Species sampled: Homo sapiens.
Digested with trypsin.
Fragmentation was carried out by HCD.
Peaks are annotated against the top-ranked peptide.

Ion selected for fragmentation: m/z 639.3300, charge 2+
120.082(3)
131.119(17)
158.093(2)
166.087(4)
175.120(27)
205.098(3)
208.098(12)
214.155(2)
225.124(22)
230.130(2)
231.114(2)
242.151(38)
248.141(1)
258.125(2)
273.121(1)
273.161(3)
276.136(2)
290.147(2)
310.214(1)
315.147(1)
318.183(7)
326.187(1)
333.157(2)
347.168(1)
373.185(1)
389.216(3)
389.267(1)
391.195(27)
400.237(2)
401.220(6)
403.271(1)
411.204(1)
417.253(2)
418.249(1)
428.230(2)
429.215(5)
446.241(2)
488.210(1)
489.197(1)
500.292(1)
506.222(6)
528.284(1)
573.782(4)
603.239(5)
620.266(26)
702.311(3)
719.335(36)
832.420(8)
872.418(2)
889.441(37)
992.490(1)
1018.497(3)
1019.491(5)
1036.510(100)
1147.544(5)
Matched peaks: 175.120 (y1); 290.147 (y2); 391.195 (y3); 506.222 (y4); 620.266 (y5); 719.335 (y6); 832.420 (y7); 889.441 (y8); 1036.510 (y9); 242.151 (b2); 389.216 (b3); 446.241 (b4); 158.093 (y1-NH3); 273.121 (y2-NH3); 373.185 (y3-H2O); 488.210 (y4-H2O); 489.197 (y4-NH3); 603.239 (y5-NH3); 702.311 (y6-NH3); 872.418 (y8-NH3); 1018.497 (y9-H2O); 1019.491 (y9-NH3); 1147.544 (y10-NH3); 573.782 (y10-H2O++); 225.124 (b2-NH3); 428.230 (b4-H2O); 429.215 (b4-NH3); 214.155 (a2); 418.249 (a4); 205.098 (internal FG); 248.141 (internal QF-CO); 276.136 (internal QF); 318.183 (internal FGL); 333.157 (internal QFG); 417.253 (internal FGLV); 120.082 (imm. F)
Possible peptides:
1. IQFGLVNDTDR (99%)
Modified residues: none
Mass error: +3.3 ppm
Intensity explained: 86%